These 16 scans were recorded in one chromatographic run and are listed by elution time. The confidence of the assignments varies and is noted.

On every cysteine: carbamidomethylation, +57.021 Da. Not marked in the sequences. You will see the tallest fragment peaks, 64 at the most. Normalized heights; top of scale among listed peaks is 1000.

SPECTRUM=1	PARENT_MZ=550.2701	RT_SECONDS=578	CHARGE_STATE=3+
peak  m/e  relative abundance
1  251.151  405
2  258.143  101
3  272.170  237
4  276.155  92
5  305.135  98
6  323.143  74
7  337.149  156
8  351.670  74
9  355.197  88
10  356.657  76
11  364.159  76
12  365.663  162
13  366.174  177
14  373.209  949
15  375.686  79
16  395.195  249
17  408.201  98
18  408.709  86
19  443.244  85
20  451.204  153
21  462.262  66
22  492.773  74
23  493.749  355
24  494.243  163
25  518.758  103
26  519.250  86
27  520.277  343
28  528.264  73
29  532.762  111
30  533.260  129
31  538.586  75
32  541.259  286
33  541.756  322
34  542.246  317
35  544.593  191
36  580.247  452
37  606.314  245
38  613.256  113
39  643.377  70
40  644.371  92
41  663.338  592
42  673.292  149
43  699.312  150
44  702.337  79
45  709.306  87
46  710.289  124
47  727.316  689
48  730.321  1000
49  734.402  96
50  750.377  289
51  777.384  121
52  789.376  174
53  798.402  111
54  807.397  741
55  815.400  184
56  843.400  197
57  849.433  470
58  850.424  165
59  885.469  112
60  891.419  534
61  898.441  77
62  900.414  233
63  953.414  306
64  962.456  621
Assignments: no assignments
Peptide call: unidentified
Part of the spectrum fits: HANQEFPEK, charge 2, m/z 550.26; its peaks: 276.155 = y2; 373.209 = y3; 451.204 = b4; 520.277 = y4; 580.247 = b5; 727.316 = b6; 891.419 = y7; 953.414 = b8; 962.456 = y8

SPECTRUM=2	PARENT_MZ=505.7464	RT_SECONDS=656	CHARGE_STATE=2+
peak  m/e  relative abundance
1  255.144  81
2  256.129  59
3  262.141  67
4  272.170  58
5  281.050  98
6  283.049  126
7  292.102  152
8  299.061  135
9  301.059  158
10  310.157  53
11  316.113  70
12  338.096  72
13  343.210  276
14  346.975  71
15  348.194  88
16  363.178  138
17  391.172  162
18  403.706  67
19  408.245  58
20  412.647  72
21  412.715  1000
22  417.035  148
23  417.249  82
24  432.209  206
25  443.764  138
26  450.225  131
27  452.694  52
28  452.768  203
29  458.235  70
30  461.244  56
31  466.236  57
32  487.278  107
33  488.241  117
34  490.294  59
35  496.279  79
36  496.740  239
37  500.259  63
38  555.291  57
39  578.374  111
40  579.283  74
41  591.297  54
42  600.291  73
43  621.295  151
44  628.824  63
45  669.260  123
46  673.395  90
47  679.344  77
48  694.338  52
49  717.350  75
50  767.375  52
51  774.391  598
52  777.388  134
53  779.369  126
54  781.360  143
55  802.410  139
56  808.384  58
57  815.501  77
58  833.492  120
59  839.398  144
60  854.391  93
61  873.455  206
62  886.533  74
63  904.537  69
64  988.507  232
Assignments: no assignments
Peptide call: unknown

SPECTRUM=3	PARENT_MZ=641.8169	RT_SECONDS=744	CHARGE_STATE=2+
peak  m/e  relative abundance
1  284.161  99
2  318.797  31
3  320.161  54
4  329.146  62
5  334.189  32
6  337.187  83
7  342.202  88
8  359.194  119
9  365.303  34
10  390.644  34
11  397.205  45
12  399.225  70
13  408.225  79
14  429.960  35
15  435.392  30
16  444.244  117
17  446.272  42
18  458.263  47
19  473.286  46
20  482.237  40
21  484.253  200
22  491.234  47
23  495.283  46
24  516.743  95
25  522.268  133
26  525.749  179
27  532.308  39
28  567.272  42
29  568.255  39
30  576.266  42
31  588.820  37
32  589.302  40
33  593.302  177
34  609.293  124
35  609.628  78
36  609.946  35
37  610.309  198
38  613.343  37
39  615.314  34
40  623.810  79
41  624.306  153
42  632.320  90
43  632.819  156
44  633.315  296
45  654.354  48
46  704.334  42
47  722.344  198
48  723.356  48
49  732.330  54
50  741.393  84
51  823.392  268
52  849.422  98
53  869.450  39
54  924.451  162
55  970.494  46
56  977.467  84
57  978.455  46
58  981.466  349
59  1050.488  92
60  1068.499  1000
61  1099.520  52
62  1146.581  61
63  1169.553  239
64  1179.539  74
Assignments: no assignments
Peptide call: unassigned

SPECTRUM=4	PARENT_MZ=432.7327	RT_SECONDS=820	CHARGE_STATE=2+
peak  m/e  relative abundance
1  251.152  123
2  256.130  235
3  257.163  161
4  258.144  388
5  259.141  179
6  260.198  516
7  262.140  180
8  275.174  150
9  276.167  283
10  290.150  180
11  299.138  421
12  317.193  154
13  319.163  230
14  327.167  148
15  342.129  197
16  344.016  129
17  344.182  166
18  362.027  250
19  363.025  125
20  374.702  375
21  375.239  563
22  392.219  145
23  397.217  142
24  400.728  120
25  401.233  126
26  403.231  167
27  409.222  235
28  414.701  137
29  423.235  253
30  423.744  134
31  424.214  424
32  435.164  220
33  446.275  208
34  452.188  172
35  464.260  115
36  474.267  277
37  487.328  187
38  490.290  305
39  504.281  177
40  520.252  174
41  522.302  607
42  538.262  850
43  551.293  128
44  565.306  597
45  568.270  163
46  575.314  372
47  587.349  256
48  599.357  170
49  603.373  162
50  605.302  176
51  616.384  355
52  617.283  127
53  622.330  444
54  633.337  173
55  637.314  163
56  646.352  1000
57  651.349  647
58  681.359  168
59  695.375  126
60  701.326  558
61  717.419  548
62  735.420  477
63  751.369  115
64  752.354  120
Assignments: 276.167 = y2 +TR; 375.239 = y3 +V; 504.281 = y4 +E; 575.314 = y5 +A; 646.352 = y6 +A; 397.217 = y7^2 +F; 290.150 = b3 +AFA; 259.141 = y2-NH3; 424.214 = parent-NH3^2
Peptide call: AFAAEVTR
Match confidence: good
Other possibilities: n/a

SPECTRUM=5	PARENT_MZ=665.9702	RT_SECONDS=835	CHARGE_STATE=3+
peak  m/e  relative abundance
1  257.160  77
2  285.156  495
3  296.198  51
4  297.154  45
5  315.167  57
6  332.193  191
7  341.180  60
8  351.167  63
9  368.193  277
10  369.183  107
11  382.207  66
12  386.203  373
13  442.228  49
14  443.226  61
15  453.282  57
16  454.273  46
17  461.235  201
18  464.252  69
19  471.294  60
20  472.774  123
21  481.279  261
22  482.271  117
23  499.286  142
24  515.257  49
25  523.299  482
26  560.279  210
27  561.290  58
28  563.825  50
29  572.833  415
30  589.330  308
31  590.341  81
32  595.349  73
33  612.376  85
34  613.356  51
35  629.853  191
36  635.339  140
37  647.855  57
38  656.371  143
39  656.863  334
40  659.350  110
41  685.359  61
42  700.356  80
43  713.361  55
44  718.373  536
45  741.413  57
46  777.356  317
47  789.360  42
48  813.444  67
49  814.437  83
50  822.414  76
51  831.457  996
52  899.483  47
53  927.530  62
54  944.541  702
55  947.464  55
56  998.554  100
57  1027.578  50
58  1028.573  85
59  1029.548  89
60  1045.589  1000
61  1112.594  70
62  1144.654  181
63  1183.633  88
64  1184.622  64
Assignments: no assignments
Peptide call: not identified
Part of the spectrum fits: ANVTLLEKENAK, charge 2, m/z 665.37; its peaks: 285.156 = b3; 332.193 = y3; 386.203 = b4; 461.235 = y4; 499.286 = b5; 589.330 = y5; 718.373 = y6; 741.413 = b7; 831.457 = y7; 944.541 = y8; 998.554 = b9; 1045.589 = y9; 1112.594 = b10; 1144.654 = y10; 1183.633 = b11

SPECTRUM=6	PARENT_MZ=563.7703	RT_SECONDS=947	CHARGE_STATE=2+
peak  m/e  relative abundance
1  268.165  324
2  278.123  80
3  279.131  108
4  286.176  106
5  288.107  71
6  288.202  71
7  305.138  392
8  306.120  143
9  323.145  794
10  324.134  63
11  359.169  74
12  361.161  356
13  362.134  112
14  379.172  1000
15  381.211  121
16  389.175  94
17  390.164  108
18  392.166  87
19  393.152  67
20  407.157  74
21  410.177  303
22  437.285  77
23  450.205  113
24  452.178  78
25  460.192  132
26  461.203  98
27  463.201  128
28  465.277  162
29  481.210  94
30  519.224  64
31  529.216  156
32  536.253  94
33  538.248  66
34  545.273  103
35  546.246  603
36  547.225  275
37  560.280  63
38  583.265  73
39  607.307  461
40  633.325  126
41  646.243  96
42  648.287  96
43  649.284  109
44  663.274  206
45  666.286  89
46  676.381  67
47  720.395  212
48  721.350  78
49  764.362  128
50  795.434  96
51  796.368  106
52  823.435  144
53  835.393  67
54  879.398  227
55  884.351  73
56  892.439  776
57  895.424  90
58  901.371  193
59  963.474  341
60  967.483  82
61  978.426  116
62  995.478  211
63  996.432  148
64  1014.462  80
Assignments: 381.211 = y3 +YAK; 607.307 = y5 +PE; 720.395 = y6 +L; 892.439 = y8 +GD; 963.474 = y9 +A; 407.157 = b4
Peptide call: YAGDLPEYAK
Match confidence: fair
Other possibilities: n/a

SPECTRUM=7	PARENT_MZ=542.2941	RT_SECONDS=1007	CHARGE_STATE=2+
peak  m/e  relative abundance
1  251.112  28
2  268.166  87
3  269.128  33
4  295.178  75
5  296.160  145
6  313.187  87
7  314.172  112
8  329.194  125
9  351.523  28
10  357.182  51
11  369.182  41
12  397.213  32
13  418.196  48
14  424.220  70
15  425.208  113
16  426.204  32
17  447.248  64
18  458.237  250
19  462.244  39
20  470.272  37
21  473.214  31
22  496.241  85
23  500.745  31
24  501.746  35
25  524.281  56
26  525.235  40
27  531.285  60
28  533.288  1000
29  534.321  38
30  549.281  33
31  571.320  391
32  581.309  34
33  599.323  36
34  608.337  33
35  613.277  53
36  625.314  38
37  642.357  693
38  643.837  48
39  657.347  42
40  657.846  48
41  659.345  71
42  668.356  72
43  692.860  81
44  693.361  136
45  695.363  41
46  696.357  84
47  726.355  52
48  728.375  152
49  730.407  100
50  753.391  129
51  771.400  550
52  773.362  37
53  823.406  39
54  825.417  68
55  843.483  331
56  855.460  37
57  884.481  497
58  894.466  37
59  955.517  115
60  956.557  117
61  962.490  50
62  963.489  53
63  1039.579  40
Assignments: no assignments
Peptide call: unassigned

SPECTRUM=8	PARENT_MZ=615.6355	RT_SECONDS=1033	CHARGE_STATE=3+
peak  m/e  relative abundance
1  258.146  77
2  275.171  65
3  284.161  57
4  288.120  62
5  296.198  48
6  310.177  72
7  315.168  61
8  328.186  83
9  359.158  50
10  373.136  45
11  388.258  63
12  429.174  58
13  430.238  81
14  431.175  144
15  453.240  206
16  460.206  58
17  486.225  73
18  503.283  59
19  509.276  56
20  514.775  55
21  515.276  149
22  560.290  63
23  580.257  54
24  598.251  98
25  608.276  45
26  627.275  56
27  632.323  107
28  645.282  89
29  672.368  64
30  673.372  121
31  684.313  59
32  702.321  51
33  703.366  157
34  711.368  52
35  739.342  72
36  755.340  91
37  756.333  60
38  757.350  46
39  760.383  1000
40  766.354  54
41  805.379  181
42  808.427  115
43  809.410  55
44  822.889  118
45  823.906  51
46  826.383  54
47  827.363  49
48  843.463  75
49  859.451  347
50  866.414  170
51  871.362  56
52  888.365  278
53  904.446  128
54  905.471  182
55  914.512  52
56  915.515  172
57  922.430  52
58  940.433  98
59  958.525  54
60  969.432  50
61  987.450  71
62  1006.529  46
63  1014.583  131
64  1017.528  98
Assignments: no assignments
Peptide call: no confident match

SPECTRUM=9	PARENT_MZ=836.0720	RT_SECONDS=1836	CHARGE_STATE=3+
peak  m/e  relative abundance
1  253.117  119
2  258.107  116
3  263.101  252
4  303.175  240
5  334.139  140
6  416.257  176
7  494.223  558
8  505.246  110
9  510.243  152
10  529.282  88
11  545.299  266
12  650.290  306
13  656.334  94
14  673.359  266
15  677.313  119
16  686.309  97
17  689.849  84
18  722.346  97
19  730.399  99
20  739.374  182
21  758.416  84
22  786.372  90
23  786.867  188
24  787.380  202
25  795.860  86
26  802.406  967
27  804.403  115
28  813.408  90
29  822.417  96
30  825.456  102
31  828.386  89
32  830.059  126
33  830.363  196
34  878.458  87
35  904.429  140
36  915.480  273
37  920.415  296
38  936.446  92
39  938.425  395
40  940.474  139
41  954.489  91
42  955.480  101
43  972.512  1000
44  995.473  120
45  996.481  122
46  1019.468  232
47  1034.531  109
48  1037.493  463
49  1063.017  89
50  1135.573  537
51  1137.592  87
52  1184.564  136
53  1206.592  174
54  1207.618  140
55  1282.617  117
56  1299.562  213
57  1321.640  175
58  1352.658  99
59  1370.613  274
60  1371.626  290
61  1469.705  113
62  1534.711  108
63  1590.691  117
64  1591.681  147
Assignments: no assignments
Peptide call: unidentified

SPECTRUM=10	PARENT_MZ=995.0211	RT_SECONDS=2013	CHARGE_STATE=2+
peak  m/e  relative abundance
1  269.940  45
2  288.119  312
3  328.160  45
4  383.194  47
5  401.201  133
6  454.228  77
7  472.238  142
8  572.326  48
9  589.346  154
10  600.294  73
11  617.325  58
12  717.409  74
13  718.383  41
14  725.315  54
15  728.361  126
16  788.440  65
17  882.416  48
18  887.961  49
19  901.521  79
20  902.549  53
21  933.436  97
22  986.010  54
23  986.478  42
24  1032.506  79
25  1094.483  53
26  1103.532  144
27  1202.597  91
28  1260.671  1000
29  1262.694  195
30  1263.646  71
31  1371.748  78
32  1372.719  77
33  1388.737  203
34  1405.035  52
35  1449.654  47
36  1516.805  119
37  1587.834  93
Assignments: no assignments
Peptide call: no confident match

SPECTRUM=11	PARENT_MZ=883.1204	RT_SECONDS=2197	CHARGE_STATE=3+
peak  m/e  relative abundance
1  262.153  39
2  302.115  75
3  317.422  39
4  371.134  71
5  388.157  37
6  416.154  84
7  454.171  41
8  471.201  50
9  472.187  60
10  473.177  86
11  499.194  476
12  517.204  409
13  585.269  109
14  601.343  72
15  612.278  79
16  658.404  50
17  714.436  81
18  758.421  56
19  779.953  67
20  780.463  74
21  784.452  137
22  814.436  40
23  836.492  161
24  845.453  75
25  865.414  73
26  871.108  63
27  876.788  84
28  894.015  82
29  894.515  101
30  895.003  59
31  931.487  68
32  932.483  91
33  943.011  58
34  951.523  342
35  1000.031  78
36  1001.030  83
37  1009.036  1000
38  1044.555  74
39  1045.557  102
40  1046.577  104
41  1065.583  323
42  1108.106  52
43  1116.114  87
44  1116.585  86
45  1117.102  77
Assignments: no assignments
Peptide call: no peptide assigned

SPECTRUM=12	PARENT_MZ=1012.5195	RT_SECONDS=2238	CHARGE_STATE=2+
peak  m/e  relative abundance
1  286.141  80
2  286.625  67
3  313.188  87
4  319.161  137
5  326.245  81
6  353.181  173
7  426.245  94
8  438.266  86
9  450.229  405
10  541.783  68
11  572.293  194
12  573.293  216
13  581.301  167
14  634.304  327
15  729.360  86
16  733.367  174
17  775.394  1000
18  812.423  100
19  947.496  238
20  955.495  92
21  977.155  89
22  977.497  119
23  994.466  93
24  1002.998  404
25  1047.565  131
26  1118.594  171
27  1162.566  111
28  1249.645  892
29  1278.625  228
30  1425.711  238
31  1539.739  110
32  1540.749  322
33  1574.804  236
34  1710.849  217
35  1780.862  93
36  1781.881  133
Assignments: no assignments
Peptide call: not identified

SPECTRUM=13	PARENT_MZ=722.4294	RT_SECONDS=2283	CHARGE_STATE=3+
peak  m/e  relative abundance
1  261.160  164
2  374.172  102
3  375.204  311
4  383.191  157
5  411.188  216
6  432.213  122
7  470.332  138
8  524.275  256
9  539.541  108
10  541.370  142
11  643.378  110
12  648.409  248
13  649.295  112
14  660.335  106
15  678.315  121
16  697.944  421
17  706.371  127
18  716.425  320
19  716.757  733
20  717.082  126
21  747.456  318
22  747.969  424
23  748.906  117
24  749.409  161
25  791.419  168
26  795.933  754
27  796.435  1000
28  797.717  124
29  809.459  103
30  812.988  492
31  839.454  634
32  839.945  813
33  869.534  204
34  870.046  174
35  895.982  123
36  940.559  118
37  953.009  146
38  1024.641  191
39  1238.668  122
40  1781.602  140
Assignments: 470.332 = y4; 541.370 = y5 +A; 1024.641 = y9; 648.409 = y12^2 +GTI; 697.944 = y13^2 +V; 812.988 = y15^2 +MV; 869.534 = y16^2 +L; 411.188 = b4-NH3; 524.275 = b5-NH3; 1238.668 = b12-NH3; 716.425 = parent-H2O^3; 716.757 = parent-NH3^3
Peptide call: QADLLMVVGTINLKQAPILK
Match confidence: good
Other possibilities: n/a

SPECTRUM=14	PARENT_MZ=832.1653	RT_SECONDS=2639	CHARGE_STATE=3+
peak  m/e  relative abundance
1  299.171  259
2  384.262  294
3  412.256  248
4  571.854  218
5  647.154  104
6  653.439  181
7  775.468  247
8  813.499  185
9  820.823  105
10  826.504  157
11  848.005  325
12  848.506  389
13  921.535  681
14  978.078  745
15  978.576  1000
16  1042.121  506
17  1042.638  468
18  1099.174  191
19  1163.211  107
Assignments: 571.854 = y11^2; 848.005 = y17^2; 921.535 = y18^2 +F; 978.078 = y19^2 +I; 1042.121 = y20^2 +K; 775.468 = y23^3 +GAL; 299.171 = b4; 412.256 = b5 +L; 653.439 = b7 +KI; 384.262 = a5; 848.506 = y17^2 isotope; 978.576 = y19^2 isotope
Peptide call: GLGALKIFPLVAGDRILGTLVAGSR
Match confidence: good
Other possibilities: n/a

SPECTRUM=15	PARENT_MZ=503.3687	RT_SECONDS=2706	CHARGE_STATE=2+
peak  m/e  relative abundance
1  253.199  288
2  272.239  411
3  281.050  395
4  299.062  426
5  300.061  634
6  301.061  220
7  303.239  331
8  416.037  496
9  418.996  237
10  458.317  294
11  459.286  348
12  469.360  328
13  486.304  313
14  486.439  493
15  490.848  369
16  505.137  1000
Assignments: no assignments
Peptide call: no confident match

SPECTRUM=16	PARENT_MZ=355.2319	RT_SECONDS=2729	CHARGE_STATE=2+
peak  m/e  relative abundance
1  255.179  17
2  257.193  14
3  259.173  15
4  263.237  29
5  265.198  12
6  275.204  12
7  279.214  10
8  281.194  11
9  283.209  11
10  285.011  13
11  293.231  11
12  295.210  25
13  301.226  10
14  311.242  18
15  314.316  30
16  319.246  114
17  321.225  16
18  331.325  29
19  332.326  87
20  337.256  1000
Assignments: no assignments
Peptide call: unknown

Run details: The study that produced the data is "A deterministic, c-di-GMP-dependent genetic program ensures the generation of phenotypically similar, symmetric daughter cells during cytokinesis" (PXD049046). The sample material stems from Myxococcus xanthus. Cells with biotin 100 µM and cephalexin 35 µg/ml for 4 h; RIPA lysis, streptavidin bead enrichment, on-bead trypsin digest, C18 desalting; nanoLC C18 40 min gradient, Orbitrap Exploris 480, data-dependent acquisition. The sample: material: cells; treatment: biotin 100 µM and cephalexin 35 µg/ml; time: 4 h; medium: 1% CTT liquid medium; extract: streptavidin enrichment of biotinylated proteins, on-bead tryptic digest. The proteins had been digested by trypsin. Measured on Orbitrap Exploris 480 (HCD).